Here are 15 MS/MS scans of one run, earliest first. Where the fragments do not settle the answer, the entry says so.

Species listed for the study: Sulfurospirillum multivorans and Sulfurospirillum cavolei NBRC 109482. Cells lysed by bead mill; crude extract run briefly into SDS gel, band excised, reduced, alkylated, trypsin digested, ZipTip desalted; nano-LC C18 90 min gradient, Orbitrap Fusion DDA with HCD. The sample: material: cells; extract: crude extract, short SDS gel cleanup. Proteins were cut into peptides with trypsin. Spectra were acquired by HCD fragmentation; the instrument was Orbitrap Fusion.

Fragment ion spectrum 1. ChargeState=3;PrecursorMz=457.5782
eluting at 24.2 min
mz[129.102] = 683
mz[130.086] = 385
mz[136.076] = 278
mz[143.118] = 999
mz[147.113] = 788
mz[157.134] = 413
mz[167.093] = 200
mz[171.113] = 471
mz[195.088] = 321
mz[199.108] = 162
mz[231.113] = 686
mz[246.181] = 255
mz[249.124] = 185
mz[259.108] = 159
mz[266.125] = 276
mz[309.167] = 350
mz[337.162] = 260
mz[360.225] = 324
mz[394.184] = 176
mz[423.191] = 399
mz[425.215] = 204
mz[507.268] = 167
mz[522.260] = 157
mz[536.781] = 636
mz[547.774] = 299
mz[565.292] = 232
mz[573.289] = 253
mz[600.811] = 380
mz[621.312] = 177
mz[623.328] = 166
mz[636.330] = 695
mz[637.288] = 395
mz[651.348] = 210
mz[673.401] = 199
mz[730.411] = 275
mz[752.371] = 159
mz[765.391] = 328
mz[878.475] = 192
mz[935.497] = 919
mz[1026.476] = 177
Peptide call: VAAGHGLNYQNVK
Reliability: 99%
Other contenders: none
Modified residues: none | Cleavages seen: 11 of 12 | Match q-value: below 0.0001
Peak annotations: 129.102 [y1-H2O], 130.086 [y1-NH3], 136.076 [immonium Y], 143.118 [a2], 147.113 [y1], 167.093 [int. GH-CO], 171.113 [b2], 195.088 [int. GH], 246.181 [y2], 266.125 [int. AGH], 337.162 [int. AAGH], 360.225 [y3], 536.781 [y9²⁺], 565.292 [y10²⁺], 600.811 [y11²⁺], 636.330 [y12²⁺], 651.348 [y5], 765.391 [y6], 878.475 [y7], 935.497 [y8]

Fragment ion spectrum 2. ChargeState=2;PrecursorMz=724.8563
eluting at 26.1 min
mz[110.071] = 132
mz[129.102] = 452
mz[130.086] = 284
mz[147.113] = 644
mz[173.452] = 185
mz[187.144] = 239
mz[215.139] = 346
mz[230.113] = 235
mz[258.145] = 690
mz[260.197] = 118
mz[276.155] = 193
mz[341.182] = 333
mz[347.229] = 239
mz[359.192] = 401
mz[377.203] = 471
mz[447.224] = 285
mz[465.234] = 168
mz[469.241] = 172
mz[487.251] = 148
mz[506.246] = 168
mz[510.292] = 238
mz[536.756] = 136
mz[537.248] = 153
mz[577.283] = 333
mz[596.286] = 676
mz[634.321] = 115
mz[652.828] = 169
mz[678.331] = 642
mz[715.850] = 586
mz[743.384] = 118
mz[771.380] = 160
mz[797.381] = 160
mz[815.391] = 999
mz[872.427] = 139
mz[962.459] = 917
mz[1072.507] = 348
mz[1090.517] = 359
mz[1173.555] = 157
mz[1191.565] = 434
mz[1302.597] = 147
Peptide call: SGLTQFHTAETEK
Reliability: 99%
Other contenders: none
Modified residues: none | Cleavages seen: 11 of 12 | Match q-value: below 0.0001 | Source protein: 2,3-bisphosphoglycerate-independent phosphoglycerate mutase (gpmI, A0AA86AP14)
Peak annotations: 110.071 [immonium H], 129.102 [y1-H2O], 130.086 [y1-NH3], 147.113 [y1], 187.144 [int. LT-CO], 215.139 [int. LT], 230.113 [int. TQ], 258.145 [b3], 276.155 [y2], 341.182 [b4-H2O], 359.192 [b4], 377.203 [y3], 469.241 [b5-H2O], 487.251 [b5], 506.246 [y4], 536.756 [b10²⁺], 537.248 [y9-NH3²⁺], 577.283 [y5], 596.286 [y10²⁺], 634.321 [b6], 652.828 [y11²⁺], 678.331 [y6], 715.850 [prec-H2O²⁺], 743.384 [a7], 771.380 [b7], 797.381 [y7-H2O], 815.391 [y7], 872.427 [b8], 962.459 [y8], 1072.507 [b10], 1090.517 [y9], 1173.555 [b11], 1191.565 [y10], 1302.597 [b12]

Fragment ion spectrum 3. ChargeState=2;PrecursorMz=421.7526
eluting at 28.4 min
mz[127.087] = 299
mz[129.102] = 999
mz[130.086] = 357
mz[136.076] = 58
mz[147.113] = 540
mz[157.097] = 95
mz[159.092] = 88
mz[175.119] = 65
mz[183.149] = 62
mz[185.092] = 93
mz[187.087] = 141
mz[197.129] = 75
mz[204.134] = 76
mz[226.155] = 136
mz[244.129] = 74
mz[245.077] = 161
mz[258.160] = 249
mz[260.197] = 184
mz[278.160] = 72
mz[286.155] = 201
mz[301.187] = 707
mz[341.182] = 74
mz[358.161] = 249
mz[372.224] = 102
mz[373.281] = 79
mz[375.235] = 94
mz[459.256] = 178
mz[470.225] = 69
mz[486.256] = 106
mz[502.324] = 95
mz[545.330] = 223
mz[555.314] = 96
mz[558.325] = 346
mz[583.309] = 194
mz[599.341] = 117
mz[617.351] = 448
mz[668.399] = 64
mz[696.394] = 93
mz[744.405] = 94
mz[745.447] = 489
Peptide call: SPLPSTLK
Reliability: 75%
Other contenders: PSLPSTLK - 25%
The order of two neighbouring residues is in doubt.
Peak annotations, taking the likeliest candidate: 129.102 [y1-H2O], 130.086 [y1-NH3], 147.113 [y1], 157.097 [a2], 185.092 [b2], 260.197 [y2], 545.330 [y5], 555.314 [a6], 583.309 [b6], 668.399 [a7], 696.394 [b7]
Apparently also in the isolation window: VWVSAPGK (2+, m/z 422.24): 204.134 [y2], 286.155 [b2], 301.187 [y3], 372.224 [y4], 459.256 [y5], 558.325 [y6], 744.405 [y7]

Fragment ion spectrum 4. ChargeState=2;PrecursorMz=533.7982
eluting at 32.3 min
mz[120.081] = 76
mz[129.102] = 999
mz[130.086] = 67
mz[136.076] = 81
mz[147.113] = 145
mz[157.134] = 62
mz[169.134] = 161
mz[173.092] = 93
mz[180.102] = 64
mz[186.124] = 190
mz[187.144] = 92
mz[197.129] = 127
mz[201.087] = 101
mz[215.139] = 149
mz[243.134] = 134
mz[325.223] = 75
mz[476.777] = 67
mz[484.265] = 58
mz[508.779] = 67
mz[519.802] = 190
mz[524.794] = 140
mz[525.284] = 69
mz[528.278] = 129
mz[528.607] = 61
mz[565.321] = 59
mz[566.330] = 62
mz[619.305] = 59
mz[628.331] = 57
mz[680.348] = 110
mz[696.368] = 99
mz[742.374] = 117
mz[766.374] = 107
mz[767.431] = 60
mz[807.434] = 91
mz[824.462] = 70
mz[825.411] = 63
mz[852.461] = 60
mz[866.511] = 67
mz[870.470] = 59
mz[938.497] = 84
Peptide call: KEIETYRK
Reliability: 85%
Other contenders: none
Modified residues: none | Cleavages seen: 3 of 7 | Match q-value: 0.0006 | Source protein: Bifunctional chorismate mutase/prephenate dehydratase (CFH80_07035, A0A2D3WHP4)
Peak annotations: 129.102 [y1-H2O], 130.086 [y1-NH3], 136.076 [immonium Y], 147.113 [y1], 524.794 [prec-H2O²⁺], 525.284 [prec-NH3²⁺], 696.368 [y5], 938.497 [y7]

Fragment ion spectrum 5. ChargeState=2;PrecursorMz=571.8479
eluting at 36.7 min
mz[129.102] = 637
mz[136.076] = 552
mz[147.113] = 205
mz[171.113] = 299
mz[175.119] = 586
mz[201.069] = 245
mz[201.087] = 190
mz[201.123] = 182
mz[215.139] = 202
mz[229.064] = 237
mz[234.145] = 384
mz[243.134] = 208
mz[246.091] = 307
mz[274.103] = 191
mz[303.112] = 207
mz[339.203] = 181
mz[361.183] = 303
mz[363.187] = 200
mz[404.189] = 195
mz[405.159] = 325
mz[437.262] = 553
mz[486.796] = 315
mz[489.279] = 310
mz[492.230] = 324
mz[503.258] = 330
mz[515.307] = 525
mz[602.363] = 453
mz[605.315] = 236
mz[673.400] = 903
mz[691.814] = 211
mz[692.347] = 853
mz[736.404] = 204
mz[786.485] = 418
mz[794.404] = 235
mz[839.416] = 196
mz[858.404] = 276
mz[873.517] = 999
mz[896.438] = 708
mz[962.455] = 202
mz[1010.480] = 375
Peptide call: LGVSLALKGER
Reliability: 99%
Other contenders: none
Modified residues: none | Cleavages seen: 9 of 10 | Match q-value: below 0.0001 | Source protein: Small ribosomal subunit protein uS4 (rpsD, A0AA86E0M6)
Peak annotations: 171.113 [b2], 175.119 [y1], 201.123 [int. SL], 339.203 [b4-H2O], 361.183 [y3], 437.262 [y8²⁺], 486.796 [y9²⁺], 489.279 [y4], 515.307 [y10²⁺], 602.363 [y5], 673.400 [y6], 786.485 [y7], 873.517 [y8]

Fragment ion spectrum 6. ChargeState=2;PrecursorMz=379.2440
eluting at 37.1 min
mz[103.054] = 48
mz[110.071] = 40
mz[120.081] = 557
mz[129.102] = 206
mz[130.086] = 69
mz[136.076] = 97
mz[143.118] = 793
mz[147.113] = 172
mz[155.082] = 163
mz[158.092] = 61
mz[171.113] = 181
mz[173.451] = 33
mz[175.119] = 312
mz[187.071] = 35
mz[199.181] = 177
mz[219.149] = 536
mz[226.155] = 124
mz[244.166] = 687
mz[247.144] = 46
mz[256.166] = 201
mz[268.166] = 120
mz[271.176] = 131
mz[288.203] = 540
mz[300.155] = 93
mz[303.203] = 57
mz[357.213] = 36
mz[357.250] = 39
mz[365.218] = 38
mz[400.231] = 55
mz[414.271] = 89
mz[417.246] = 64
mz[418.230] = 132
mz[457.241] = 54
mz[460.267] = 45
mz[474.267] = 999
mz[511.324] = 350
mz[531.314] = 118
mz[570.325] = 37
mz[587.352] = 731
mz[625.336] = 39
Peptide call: ILIAEAK
Reliability: 90%
Other contenders: none
Modified residues: none | Cleavages seen: 3 of 6 | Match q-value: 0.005 | Source protein: Methyl-accepting chemotaxis protein (SMUL_0162, A0AA86AJ92)
Peak annotations: 129.102 [y1-H2O], 130.086 [y1-NH3], 147.113 [y1], 199.181 [a2], 418.230 [y4], 531.314 [y5]

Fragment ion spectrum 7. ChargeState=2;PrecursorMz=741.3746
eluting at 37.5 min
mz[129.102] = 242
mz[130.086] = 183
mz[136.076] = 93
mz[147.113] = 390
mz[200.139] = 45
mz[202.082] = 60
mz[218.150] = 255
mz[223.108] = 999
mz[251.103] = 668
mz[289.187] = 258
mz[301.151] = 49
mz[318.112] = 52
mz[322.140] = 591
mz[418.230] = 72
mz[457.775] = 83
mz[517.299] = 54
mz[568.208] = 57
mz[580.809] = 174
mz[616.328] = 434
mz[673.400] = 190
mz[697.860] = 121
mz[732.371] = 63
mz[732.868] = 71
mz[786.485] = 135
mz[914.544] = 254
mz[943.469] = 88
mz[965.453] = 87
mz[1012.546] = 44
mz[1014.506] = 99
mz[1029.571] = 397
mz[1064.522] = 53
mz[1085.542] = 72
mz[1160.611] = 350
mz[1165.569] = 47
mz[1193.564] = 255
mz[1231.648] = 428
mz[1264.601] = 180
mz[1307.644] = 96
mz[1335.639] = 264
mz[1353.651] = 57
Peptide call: SYAMDQIRVEAAK
Reliability: 99%
Other contenders: none
Modified residues: none | Cleavages seen: 12 of 12 | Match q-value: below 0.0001 | Source protein: Formate dehydrogenase, catalytic subunit alpha FdhA (fdhA3, A0AA86AQU3)
Peak annotations: 129.102 [y1-H2O], 130.086 [y1-NH3], 136.076 [immonium Y], 147.113 [y1], 200.139 [y2-H2O], 218.150 [y2], 223.108 [a2], 251.103 [b2], 289.187 [y3], 318.112 [int. AMD], 322.140 [b3], 418.230 [y4], 457.775 [y8²⁺], 517.299 [y5], 568.208 [b5], 580.809 [y10²⁺], 616.328 [y11²⁺], 673.400 [y6], 697.860 [y12²⁺], 732.371 [prec-H2O²⁺], 732.868 [prec-NH3²⁺], 786.485 [y7], 914.544 [y8], 965.453 [b8], 1012.546 [y9-NH3], 1029.571 [y9], 1064.522 [b9], 1160.611 [y10], 1165.569 [a10], 1193.564 [b10], 1231.648 [y11], 1264.601 [b11], 1307.644 [a12], 1335.639 [b12]

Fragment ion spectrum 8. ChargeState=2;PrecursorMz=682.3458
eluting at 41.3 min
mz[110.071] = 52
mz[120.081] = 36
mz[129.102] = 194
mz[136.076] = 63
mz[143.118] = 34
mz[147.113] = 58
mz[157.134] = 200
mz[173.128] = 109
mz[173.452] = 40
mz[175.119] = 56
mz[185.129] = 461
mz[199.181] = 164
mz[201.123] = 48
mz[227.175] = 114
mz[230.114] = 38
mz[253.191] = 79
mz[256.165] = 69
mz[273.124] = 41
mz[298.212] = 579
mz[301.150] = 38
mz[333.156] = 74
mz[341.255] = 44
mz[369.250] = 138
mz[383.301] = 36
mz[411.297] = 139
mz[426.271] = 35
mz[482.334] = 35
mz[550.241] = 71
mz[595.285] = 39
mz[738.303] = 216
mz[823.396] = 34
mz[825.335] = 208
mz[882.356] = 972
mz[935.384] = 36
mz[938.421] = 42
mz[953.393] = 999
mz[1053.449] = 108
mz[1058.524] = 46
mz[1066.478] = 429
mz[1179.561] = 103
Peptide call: AIIIAGSGMC[Carbamidomethyl]TGGR
Reliability: 99%
Other contenders: none
Modified residues: carbamidomethylation on C10 | Cleavages seen: 8 of 13 | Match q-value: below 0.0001
Peak annotations: 157.134 [a2], 175.119 [y1], 185.129 [b2], 199.181 [int. II-CO], 227.175 [int. II], 298.212 [b3], 383.301 [a4], 411.297 [b4], 482.334 [b5], 550.241 [y5], 738.303 [y7], 825.335 [y8], 882.356 [y9], 935.384 [y10-H2O], 953.393 [y10], 1066.478 [y11], 1179.561 [y12]

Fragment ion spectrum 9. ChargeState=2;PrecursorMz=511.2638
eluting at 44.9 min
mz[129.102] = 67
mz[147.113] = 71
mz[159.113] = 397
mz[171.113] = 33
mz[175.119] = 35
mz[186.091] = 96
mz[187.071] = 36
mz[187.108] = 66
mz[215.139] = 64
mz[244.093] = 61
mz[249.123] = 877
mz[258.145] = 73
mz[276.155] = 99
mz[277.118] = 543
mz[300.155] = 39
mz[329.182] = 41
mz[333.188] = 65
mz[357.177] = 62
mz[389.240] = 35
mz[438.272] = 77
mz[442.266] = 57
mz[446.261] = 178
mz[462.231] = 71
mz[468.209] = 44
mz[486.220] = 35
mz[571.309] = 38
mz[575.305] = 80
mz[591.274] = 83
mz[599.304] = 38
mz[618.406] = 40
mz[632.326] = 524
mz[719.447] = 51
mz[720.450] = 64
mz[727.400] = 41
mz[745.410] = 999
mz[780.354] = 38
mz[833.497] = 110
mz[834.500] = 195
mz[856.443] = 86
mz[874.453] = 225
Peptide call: FELGEGLEK
Reliability: 99%
Other contenders: none
Modified residues: none | Cleavages seen: 8 of 8 | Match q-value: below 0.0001
Peak annotations: 129.102 [y1-H2O], 147.113 [y1], 171.113 [int. LG], 187.071 [int. GE], 244.093 [int. GEG], 249.123 [a2], 258.145 [y2-H2O], 276.155 [y2], 277.118 [b2], 300.155 [int. ELG], 357.177 [int. LGEG], 389.240 [y3], 446.261 [y4], 575.305 [y5], 632.326 [y6], 727.400 [y7-H2O], 745.410 [y7], 856.443 [y8-H2O], 874.453 [y8]

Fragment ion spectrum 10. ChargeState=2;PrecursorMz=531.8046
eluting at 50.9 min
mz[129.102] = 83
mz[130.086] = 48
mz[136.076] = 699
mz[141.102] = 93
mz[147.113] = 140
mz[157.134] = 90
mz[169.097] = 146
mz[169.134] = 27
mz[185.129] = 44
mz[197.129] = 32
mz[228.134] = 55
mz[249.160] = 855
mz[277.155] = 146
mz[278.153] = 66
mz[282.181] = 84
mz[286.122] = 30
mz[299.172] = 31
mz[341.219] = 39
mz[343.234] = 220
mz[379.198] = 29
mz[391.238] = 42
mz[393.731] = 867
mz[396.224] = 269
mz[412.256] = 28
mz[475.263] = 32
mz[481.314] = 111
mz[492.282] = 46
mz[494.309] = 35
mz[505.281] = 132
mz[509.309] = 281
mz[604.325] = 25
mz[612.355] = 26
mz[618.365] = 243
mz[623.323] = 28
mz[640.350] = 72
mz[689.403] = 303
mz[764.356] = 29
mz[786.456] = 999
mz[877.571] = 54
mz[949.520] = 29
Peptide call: IYPAINIMK
Reliability: 99%
Other contenders: none
Modified residues: none | Cleavages seen: 8 of 8 | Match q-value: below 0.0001 | Source protein: Transcription termination factor Rho (rho, A0AA86AJW6)
Peak annotations: 129.102 [y1-H2O], 130.086 [y1-NH3], 136.076 [immonium Y], 141.102 [int. PA-CO], 147.113 [y1], 157.134 [int. AI-CO], 169.097 [int. PA], 185.129 [int. AI], 228.134 [int. IN], 249.160 [a2], 277.155 [b2], 278.153 [y2], 282.181 [int. PAI], 299.172 [int. AIN], 341.219 [int. INI], 391.238 [y3], 393.731 [y7²⁺], 396.224 [int. PAIN], 412.256 [int. AINI], 475.263 [y8²⁺], 505.281 [y4], 509.309 [int. PAINI], 618.365 [y5], 640.350 [int. PAINIM], 689.403 [y6], 786.456 [y7], 949.520 [y8]

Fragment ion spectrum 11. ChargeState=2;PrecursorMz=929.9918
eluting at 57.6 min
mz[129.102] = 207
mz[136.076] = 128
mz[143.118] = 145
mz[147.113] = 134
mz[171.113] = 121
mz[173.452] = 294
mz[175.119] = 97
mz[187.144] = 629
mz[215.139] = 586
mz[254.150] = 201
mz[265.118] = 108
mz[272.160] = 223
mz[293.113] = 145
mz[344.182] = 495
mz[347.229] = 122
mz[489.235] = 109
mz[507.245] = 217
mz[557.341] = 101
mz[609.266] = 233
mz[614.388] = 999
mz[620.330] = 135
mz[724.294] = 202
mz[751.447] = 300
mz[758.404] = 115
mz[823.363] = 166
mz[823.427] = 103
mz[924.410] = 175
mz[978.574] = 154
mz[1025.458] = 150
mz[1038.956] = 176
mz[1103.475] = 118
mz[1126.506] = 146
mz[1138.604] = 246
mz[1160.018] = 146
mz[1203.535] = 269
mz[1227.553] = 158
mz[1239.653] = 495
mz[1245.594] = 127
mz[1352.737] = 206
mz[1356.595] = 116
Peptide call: TLEYLTC[Carbamidomethyl]NIHPGLSLK
Reliability: 99%
Other contenders: none
Modified residues: carbamidomethylation on C7 | Cleavages seen: 10 of 15 | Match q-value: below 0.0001 | Source protein: Methionine aminopeptidase (map, A0AA86AN77)
Peak annotations: 129.102 [y1-H2O], 136.076 [immonium Y], 147.113 [y1], 187.144 [a2], 215.139 [b2], 265.118 [int. EY-CO], 293.113 [int. EY], 344.182 [b3], 347.229 [y3], 489.235 [b4-H2O], 507.245 [b4], 614.388 [y6], 620.330 [b5], 751.447 [y7], 758.404 [y13²⁺], 978.574 [y9], 1138.604 [y10], 1239.653 [y11], 1245.594 [b10], 1352.737 [y12]
Apparently also in the isolation window: GLTLSLEYEDGQKETTTTVDSSEMR (3+, m/z 930.77): 171.113 [b2], 175.119 [y1], 272.160 [b3], 609.266 [y5], 724.294 [y6], 823.363 [y7], 924.410 [y8], 1025.458 [y9], 1126.506 [y10], 1227.553 [y11], 1356.595 [y12]

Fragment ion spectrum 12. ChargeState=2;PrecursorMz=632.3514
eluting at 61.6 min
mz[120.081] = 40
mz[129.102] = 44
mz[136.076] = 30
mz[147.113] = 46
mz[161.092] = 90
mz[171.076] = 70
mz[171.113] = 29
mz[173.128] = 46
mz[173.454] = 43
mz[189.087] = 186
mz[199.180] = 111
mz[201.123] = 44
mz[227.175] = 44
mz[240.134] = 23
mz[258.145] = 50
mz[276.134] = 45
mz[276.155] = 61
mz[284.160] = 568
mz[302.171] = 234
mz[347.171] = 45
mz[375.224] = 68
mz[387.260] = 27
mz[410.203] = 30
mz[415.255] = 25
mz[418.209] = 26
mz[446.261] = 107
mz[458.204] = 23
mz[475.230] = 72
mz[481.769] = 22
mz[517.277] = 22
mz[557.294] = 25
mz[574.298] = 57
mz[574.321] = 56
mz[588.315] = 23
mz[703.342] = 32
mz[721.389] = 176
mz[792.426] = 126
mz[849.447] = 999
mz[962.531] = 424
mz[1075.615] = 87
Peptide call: TSLLGAFQAVEK
Reliability: 99%
Other contenders: none
Modified residues: none | Cleavages seen: 10 of 11 | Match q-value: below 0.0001 | Source protein: Periplasmic component of nickel/cobalt ECF transporter, NikK (SMUL_1631, A0AA86AMC1)
Peak annotations: 120.081 [immonium F], 129.102 [y1-H2O], 147.113 [y1], 161.092 [a2], 171.076 [b2-H2O], 171.113 [int. LG], 173.128 [int. SL-CO], 189.087 [b2], 199.180 [int. LL-CO], 201.123 [int. SL], 227.175 [int. LL], 258.145 [y2-H2O], 276.134 [int. FQ], 276.155 [y2], 284.160 [b3-H2O], 302.171 [b3], 347.171 [int. AFQ], 375.224 [y3], 387.260 [a4], 415.255 [b4], 418.209 [int. AFQA], 446.261 [y4], 481.769 [y9²⁺], 557.294 [y5-NH3], 574.321 [y5], 721.389 [y6], 792.426 [y7], 849.447 [y8], 962.531 [y9], 1075.615 [y10]

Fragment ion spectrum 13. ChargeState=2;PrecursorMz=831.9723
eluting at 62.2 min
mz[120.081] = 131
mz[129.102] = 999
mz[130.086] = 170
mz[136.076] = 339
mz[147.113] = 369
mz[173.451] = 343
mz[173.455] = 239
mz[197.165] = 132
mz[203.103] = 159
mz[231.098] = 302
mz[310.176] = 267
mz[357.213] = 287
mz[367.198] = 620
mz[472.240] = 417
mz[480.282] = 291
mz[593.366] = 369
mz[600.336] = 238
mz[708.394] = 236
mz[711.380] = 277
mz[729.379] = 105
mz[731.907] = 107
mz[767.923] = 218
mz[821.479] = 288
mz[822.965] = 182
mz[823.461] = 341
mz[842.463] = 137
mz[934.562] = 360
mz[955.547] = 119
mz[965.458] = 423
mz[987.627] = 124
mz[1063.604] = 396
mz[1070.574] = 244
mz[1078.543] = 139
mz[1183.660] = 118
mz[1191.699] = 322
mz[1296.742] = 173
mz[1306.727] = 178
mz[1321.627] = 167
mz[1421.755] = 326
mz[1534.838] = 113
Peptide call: KIDDKEIIDLLGYK
Reliability: 99%
Other contenders: none
Modified residues: none | Cleavages seen: 13 of 13 | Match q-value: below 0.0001 | Source protein: Uncharacterized protein (SMUL_1487, A0AA86E2H6)
Peak annotations: 129.102 [y1-H2O], 130.086 [y1-NH3], 136.076 [immonium Y], 147.113 [y1], 310.176 [y2], 357.213 [b3], 367.198 [y3], 472.240 [b4], 480.282 [y4], 593.366 [y5], 600.336 [b5], 708.394 [y6], 711.380 [y12²⁺], 729.379 [b6], 767.923 [y13²⁺], 821.479 [y7], 822.965 [prec-H2O²⁺], 823.461 [prec-NH3²⁺], 842.463 [b7], 934.562 [y8], 955.547 [b8], 1063.604 [y9], 1070.574 [b9], 1183.660 [b10], 1191.699 [y10], 1296.742 [b11], 1306.727 [y11], 1421.755 [y12], 1534.838 [y13]

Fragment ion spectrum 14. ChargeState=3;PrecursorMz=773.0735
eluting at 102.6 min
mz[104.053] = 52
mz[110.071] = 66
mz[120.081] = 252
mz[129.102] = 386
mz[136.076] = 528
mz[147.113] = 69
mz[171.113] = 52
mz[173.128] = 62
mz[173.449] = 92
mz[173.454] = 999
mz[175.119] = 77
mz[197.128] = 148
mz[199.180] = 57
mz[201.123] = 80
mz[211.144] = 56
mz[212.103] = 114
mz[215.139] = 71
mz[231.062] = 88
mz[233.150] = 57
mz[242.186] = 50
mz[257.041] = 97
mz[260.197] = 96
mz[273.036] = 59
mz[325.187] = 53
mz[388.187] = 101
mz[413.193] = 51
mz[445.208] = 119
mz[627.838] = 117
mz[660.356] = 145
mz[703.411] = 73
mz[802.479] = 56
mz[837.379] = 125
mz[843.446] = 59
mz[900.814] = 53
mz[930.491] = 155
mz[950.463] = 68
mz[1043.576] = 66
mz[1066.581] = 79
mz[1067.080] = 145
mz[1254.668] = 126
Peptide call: FGGDEFALLLPNLGNVLEEAAK
Reliability: 90%
Other contenders: none
Modified residues: none | Cleavages seen: 7 of 21 | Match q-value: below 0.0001 | Source protein: Diguanylate cyclase (SMUL_1972, A0AA86E2Y4)
Peak annotations: 120.081 [immonium F], 129.102 [y1-H2O], 147.113 [y1], 201.123 [y2-NH3], 325.187 [int. LPN], 627.838 [y12²⁺], 660.356 [y6], 837.379 [b8], 930.491 [y9], 950.463 [b9], 1043.576 [y10], 1254.668 [y12]

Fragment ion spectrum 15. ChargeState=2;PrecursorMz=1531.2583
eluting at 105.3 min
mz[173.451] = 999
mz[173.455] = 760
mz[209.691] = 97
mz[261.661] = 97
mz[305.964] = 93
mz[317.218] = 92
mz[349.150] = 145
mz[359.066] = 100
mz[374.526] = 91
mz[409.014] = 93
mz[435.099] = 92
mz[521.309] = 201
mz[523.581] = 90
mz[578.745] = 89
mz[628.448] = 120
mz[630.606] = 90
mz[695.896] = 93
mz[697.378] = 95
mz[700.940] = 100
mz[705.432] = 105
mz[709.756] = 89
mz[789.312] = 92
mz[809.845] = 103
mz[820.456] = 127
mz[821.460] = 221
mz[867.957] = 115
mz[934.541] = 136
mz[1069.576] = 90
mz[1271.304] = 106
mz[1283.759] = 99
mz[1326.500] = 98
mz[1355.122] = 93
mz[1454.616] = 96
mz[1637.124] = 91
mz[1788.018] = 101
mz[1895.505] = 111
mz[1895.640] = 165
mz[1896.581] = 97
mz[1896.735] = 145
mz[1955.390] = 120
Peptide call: YNAAGNAGIGYDGGMFGLQASLIDLAGFGLK
Reliability: 60%
Other contenders: none
Peak annotations: 317.218 [y3], 349.150 [b3], 521.309 [y5], 705.432 [y7], 820.456 [y8]